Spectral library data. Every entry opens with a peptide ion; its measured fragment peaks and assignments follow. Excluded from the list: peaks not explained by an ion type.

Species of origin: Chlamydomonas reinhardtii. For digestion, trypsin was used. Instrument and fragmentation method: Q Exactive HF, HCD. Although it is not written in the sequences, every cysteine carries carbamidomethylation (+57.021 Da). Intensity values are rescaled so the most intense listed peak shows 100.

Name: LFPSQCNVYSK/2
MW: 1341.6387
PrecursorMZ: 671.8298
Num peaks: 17
101.072 23 Q immonium
120.081 100 F immonium
129.102 41 y1-H2O
136.076 36 Y immonium
147.113 45 y1
233.165 90 a2
234.145 23 y2
261.161 18 b2
397.210 25 y3
533.239 16 y9-NH3^2
541.750 72 y9^2
686.288 32 PSQCNV internal
770.347 23 y6
898.393 15 y7
985.433 47 y8
1065.452 14 y9-NH3
1082.491 38 y9
Probability correct: 0.99

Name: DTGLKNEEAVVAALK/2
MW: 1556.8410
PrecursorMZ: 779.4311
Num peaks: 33
129.102 100 y1-H2O
130.086 23 y1-NH3
143.118 10 GL-CO internal
147.113 49 y1
171.113 10 GL internal
189.087 8 a2
217.082 14 b2
242.151 10 VAA internal
242.186 9 y2-H2O
256.093 49 b3-H2O
260.196 39 y2
274.102 34 b3
331.235 28 y3
359.192 10 a4
387.188 13 b4
402.272 28 y4
479.726 23 b9^2
501.341 22 y5
529.262 27 b10^2
578.801 14 b11^2
586.335 15 y11^2
600.410 9 y6
721.915 18 y14^2
770.411 9 prec-H2O^2
770.923 10 prec-NH3^2
800.495 9 y8
929.515 9 y9
958.438 22 b9
1039.494 15 b10-H2O
1043.568 34 y10
1057.501 18 b10
1058.512 19 b10 13C
1171.660 16 y11
Probability correct: 0.99

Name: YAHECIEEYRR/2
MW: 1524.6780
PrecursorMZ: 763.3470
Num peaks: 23
110.072 55 H immonium
112.087 11 R-NH3 immonium
136.076 10 Y immonium
157.109 9 y1-H2O
158.092 8 y1-NH3
175.119 100 y1
207.112 8 a2
354.157 8 b3-H2O
372.164 26 b3
494.282 6 y3
501.208 14 b4
637.783 8 y9-NH3^2
646.295 25 y9^2
661.244 6 b5
681.806 10 y10^2
682.314 10 y10^2 13C
754.830 15 prec-NH3^2
774.318 7 b6
1008.454 8 y7-NH3
1025.479 9 y7
1137.492 15 y8-NH3
1154.513 6 y8
1351.560 7 b10
Probability correct: 0.99

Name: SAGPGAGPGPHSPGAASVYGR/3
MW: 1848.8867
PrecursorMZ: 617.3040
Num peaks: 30
110.072 31 H immonium
127.087 58 GP-CO internal
131.081 75 a2
136.076 21 Y immonium
155.082 56 GP internal
159.076 70 b2
175.119 33 y1
212.104 17 GPG internal
216.098 24 b3
226.119 16 AGP internal
235.120 14 PH internal
283.139 31 AGPG internal
395.202 16 y3
439.230 13 y9^2
476.226 12 PGPHS internal
581.302 25 y5
652.343 13 y6
667.825 15 y14-H2O^2
676.839 36 y14^2
677.337 43 y14^2 13C
705.352 60 y15^2
740.866 31 y16^2
760.371 12 y17-H2O^2
760.875 12 y17-NH3^2
769.379 69 y17^2
780.398 20 y8
817.897 20 y18^2
846.408 19 y19^2
877.454 100 y9
964.479 30 y10
Probability correct: 0.99